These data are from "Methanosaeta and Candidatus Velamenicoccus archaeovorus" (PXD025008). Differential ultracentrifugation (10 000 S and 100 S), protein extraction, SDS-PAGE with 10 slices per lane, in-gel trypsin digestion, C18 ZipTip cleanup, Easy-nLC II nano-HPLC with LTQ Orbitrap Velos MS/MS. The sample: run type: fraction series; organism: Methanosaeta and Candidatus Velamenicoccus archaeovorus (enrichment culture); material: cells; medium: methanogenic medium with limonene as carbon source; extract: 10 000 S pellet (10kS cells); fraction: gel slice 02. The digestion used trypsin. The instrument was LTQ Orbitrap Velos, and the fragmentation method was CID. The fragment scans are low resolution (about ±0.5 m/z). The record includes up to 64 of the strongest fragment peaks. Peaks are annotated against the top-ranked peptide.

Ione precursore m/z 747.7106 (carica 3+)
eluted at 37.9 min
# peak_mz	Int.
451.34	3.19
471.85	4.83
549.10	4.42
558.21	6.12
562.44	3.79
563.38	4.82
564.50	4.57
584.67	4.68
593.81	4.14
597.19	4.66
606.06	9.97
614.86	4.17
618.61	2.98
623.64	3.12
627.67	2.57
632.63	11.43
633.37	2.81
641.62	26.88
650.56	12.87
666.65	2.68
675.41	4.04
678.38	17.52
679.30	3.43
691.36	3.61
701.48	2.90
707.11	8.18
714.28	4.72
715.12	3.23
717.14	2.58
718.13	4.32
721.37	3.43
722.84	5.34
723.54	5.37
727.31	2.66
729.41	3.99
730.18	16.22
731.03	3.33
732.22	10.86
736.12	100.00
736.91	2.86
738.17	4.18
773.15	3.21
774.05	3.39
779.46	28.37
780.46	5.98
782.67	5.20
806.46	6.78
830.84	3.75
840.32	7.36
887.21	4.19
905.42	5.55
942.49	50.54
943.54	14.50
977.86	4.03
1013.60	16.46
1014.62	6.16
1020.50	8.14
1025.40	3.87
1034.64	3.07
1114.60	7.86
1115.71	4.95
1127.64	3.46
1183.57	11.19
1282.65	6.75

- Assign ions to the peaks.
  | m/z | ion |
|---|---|
| 451.34 | b4-H2O |
| 563.38 | y4 |
| 606.06 | b12-H2O(2+) |
| 614.86 | b12(2+) |
| 641.62 | b13-H2O(2+) |
| 650.56 | b13(2+) |
| 678.38 | y5 |
| 679.30 | y5 iso1 |
| 707.11 | y13-H2O(2+) |
| 732.22 | b14(2+) |
| 779.46 | y6 |
| 780.46 | y6 iso1 |
| 782.67 | b15(2+) |
| 942.49 | y7 |
| 1013.60 | y8 |
| 1014.62 | y8 iso1 |
| 1114.60 | y9 |
| 1115.71 | y9 iso1 |
| 1127.64 | b11 |

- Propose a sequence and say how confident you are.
  QKVIIDNTSGATAYTDC[Propionamide]TIR, probability 0.99

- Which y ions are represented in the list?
  y4, y5, y6, y7, y8 and y9.

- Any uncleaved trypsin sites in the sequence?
  1 altogether: after K2.

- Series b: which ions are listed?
  b11, b12, b13, b14 and b15.